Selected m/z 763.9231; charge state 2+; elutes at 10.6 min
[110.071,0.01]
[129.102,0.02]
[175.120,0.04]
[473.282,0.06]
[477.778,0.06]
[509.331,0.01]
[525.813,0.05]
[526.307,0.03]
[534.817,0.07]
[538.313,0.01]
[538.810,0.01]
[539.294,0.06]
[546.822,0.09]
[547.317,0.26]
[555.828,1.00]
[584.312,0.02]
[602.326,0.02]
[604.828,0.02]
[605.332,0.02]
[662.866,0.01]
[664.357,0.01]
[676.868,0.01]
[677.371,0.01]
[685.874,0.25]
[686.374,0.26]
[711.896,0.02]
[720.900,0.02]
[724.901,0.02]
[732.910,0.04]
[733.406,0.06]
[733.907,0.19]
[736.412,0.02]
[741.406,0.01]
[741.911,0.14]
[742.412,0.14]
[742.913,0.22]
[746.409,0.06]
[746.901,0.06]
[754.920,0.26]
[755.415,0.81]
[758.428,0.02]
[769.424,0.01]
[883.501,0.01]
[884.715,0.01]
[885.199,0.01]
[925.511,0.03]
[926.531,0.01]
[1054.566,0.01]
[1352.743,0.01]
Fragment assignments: 175.12: y1 +R, 473.28: y4 +QGI, 602.33: y5 +E, 758.43: y6 +R, 555.83: y9 2+ +PVR, 662.87: y11 2+ +VD, 769.42: b7, 925.51: b8 +R, 1054.57: b9 +E, 1352.74: b12 +QGI, 676.87: b12 2+, 584.31: y5-H2O, 741.41: y6-NH3, 546.82: y9-H2O 2+, 547.32: y9-NH3 2+, 604.83: y10-NH3 2+, 754.92: p-H2O 2+, 755.42: p-NH3 2+, 509.33: int(PVRR), 605.33: y10-NH3 2+ isotope, 677.37: b12 2+ isotope
Peptide candidates:
1. TTVDPVRREQGIR	0.99
Mods: none | Elemental formula: C63H111N23O21 | Monoisotopic mass: 1525.8325 Da | Backbone bonds with an ion: 6 of 12 | Protein: Uncharacterized protein (Amuc_1910, B2UNK8) | Taxon: Akkermansia muciniphila | Residues whose order the peaks leave open: V3-D4, P5-R7, Q10-I12

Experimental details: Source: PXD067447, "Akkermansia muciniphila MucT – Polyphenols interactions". Species sampled: Akkermansia muciniphila ATCC BAA-835. Sample details: strain: MucT (ATCC BAA-835); material: cells; medium: basal medium; treatment: vehicle control; time: 12 h. Protein digestion was performed with trypsin. Data were collected with HCD fragmentation on Orbitrap Exploris 480.